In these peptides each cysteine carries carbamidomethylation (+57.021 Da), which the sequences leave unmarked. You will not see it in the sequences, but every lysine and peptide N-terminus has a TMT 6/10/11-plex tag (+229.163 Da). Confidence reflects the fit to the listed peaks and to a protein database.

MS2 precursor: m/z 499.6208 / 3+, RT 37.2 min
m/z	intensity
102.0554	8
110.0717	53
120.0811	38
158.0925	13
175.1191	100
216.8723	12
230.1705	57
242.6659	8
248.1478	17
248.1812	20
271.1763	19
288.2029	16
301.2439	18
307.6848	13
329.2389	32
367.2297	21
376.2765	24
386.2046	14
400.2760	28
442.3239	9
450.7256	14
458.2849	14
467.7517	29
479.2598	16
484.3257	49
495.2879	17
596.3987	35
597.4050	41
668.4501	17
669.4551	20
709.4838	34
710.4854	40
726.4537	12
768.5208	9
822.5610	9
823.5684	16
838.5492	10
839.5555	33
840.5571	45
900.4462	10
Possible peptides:
* HQFEELPVLR: confident, 99%
Mods: only the fixed ones
Calculated monoisotopic mass: 1495.8350 Da
Error: +3.7 ppm
Intensity explained: 51%
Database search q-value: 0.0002
Protein match: Histone-lysine N-methyltransferase, H3 lysine-36 specific (Nsd1, A0A8I6AMN8)
Location: 390-399
Order not fixed by the main ion series: F3-E4, P7-V8
What each peak is:
102.0554,imm. E
110.0717,imm. H
120.0811,imm. F
158.0925,y1-17
175.1191,y1
230.1705,cleaved tag
242.6659,y4^2
248.1478,b2^2
271.1763,y2-17
288.2029,y2
367.2297,b1
386.2046,b4^2
450.7256,b5^2
484.3257,y4
495.2879,b2
597.4050,y5
726.4537,y6
900.4462,b5

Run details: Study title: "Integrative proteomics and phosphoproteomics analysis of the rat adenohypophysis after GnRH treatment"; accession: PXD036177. The origin of the sample is Rattus norvegicus. Experimental condition: material: adenohypophysis; multiplexed conditions: negative control and GnRH (gonadorelin) treated. The sample was digested using trypsin. Recorded with HCD fragmentation (instrument: Q Exactive HF).